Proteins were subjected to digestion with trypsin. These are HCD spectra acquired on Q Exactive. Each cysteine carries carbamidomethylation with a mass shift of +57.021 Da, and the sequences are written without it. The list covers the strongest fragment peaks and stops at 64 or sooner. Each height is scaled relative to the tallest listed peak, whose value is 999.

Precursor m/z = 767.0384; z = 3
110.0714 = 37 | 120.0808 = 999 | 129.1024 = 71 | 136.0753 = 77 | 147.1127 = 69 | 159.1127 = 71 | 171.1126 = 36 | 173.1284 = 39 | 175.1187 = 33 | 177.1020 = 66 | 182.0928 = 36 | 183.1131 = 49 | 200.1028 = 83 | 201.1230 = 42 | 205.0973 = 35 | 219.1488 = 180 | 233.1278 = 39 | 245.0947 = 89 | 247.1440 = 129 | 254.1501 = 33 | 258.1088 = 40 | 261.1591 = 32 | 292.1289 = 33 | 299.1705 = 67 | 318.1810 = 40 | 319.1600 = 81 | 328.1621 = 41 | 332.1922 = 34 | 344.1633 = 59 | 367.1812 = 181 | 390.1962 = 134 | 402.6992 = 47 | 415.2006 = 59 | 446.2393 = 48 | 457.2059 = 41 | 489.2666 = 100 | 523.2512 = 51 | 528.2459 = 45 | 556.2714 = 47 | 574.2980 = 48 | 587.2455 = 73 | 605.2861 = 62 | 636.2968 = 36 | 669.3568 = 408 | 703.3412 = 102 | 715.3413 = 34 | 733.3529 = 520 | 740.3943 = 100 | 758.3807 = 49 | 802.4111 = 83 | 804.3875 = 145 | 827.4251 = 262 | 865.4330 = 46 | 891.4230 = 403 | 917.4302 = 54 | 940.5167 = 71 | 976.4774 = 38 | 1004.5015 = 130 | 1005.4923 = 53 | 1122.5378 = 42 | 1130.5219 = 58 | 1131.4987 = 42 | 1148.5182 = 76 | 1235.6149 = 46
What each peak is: 120.0808 is immonium F, 129.1024 is y1-H2O, 147.1127 is y1, 171.1126 is int(VA), 173.1284 is int(LS-CO), 177.1020 is int(GF-CO), 183.1131 is int(LS-H2O), 200.1028 is int(AQ), 201.1230 is int(LS), 205.0973 is int(GF), 219.1488 is a2, 245.0947 is int(PM(+15.99)), 247.1440 is b2, 258.1088 is int(QE), 261.1591 is int(FL), 292.1289 is int(SGF), 299.1705 is int(VAQ), 318.1810 is b3, 319.1600 is y3, 328.1621 is int(AQQ), 344.1633 is int(PM(+15.99)V), 367.1812 is y7++, 390.1962 is y4, 402.6992 is y8++, 415.2006 is int(APM(+15.99)V), 446.2393 is b4, 457.2059 is int(AQQE), 489.2666 is y5, 574.2980 is b5, 587.2455 is int(PM(+15.99)VAGD), 636.2968 is y6, 669.3568 is y7-CH4SO, 703.3412 is b6, 715.3413 is y7-H2O, 733.3529 is y7, 740.3943 is y8-CH4SO, 802.4111 is b7, 804.3875 is y8, 827.4251 is y9-CH4SO, 891.4230 is y9, 917.4302 is b8, 1004.5015 is y10, 1130.5219 is b11-H2O, 1131.4987 is b11-NH3, 1148.5182 is b11
Proposed peptides:
1) FVAQQEVDSSGFLSAPM(+15.99)VAGDK (99%)
PTMs: oxidation on M17; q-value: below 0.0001